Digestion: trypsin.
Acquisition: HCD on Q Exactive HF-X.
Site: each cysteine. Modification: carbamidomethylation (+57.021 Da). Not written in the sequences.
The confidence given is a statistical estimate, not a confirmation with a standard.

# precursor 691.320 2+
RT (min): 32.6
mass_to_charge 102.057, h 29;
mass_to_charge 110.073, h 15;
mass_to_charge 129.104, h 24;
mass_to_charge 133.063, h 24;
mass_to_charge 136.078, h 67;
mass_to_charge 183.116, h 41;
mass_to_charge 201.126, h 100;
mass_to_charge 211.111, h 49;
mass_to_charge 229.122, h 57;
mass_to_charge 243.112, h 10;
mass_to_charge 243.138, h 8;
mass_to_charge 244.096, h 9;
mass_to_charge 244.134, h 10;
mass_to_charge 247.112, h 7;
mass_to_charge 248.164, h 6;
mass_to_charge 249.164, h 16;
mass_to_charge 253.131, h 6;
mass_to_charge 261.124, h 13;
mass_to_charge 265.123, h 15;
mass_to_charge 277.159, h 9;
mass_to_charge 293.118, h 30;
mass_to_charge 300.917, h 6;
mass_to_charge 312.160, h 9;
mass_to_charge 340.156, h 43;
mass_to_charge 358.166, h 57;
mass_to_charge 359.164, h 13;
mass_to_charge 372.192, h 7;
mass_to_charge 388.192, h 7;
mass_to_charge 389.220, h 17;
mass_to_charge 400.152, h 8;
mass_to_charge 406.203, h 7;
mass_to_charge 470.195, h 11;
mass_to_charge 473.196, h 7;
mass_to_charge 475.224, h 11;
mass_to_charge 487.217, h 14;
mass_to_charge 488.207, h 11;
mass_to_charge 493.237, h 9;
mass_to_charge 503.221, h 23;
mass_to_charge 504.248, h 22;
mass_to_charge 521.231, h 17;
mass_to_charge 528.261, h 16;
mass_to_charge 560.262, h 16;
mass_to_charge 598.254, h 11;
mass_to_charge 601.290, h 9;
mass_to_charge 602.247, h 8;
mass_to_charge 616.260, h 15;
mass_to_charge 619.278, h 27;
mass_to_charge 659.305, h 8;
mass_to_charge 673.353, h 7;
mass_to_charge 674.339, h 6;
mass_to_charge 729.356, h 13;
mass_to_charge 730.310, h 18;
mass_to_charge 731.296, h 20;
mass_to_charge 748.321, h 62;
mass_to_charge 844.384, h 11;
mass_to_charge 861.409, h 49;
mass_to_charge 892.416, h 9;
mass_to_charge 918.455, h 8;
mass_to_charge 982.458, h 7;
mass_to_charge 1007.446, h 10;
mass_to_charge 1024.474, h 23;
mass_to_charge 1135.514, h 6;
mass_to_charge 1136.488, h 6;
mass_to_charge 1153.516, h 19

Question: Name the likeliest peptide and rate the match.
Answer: EVEYIEDDKQN
Confidence in the match: very high

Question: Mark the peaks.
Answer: [(133.063, "y1"), (261.124, "y2"), (389.220, "y3"), (504.248, "y4"), (619.278, "y5"), (748.321, "y6"), (861.409, "y7"), (1024.474, "y8"), (1153.516, "y9"), (229.122, "b2"), (358.166, "b3"), (521.231, "b4"), (243.112, "y2-H2O"), (244.096, "y2-NH3"), (372.192, "y3-NH3"), (487.217, "y4-NH3"), (602.247, "y5-NH3"), (730.310, "y6-H2O"), (731.296, "y6-NH3"), (844.384, "y7-NH3"), (1007.446, "y8-NH3"), (1135.514, "y9-H2O"), (1136.488, "y9-NH3"), (211.111, "b2-H2O"), (340.156, "b3-H2O"), (503.221, "b4-H2O"), (102.057, "a1"), (201.126, "a2"), (493.237, "a4"), (243.138, "int(IE)"), (244.134, "int(DK)"), (249.164, "int(YI-CO)"), (265.123, "int(EY-CO)"), (277.159, "int(YI)"), (293.118, "int(EY)"), (359.164, "int(DDK)"), (388.192, "int(EYI-H2O)"), (406.203, "int(EYI)"), (473.196, "int(IEDD)"), (488.207, "int(EDDK)"), (136.078, "immonium Y")]

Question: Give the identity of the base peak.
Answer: The ion observed at m/z 201.126 is a2. It represents the first 2 residues (EV), charge 1+, minus CO.

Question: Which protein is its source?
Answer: Small ribosomal subunit protein uS8 (rpsH, A0A1D2LJB2, Brochothrix thermosphacta), residues 48 to 58.

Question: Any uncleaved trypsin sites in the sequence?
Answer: 1 missed, following K9.

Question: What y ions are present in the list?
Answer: y1, y2, y3, y4, y5, y6, y7, y8 and y9.